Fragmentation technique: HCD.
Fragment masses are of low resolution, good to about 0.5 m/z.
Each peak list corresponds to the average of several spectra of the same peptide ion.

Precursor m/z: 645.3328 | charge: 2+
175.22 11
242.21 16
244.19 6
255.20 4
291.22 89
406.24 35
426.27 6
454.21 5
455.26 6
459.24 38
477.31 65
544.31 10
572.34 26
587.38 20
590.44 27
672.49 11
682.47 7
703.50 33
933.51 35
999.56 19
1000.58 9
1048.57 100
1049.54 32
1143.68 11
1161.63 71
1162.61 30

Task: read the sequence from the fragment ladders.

The precursor ion (m/z 645.3328, charge 2+) has a neutral mass of 1288.651 Da.

y series, reading in from the C-terminus, initial value water plus a proton (19.018):
y(n) 291.22: +272.20 = a stretch of undetermined residues
y(n) 406.24: +115.02 = D
y(n) 477.31: +71.07 = A
y(n) 590.44: +113.13 = L/I
y(n) 703.50: +113.06 = L/I
y(n) 933.51: +230.01 = a gap consistent with D + D, or E + T, or M + V
y(n) 1048.57: +115.06 = D
y(n) 1161.63: +113.06 = L/I
Last y ion to MH+: 128.03 = K/Q

Here is the b series, read from the N-terminus and starting from a proton (1.007):
b2 242.21: +241.20 = a gap consistent with K/Q + L/I
b(n) 587.38: +345.17 = a stretch of undetermined residues
b(n) 999.56: +412.18 = a stretch of undetermined residues
b(n) 1143.68: +144.12 = a gap consistent with G + S
From: last b ion; to: whole peptide (MH+ - H2O); difference: 127.97 = K/Q

Putting the steps together: (K/Q)LD[230.01]LLAD[144.12](K/Q). This is not a full sequence. I and L are not distinguished.

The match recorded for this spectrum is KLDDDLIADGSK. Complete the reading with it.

230.01 Da is DD, whose residues add up to 230.054.
144.12 Da is GS, whose residues add up to 144.053.
The whole peptide comes to 1288.651 Da, against 1288.651 measured.

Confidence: very strong, 99%
Marked peaks: b2 = 242.21 | y3 = 291.22 | y4 = 406.24 | b4-H2O = 454.21 | b4-NH3 = 455.26 | y5-H2O = 459.24 | y5 = 477.31 | b5 = 587.38 | y6 = 590.44 | a6 = 672.49 | b6-H2O = 682.47 | y7 = 703.50 | y9 = 933.51 | b9 = 999.56 | b9 M+1 = 1000.58 | y10 = 1048.57 | y10 M+1 = 1049.54 | b11 = 1143.68 | y11 = 1161.63 | y11 M+1 = 1162.61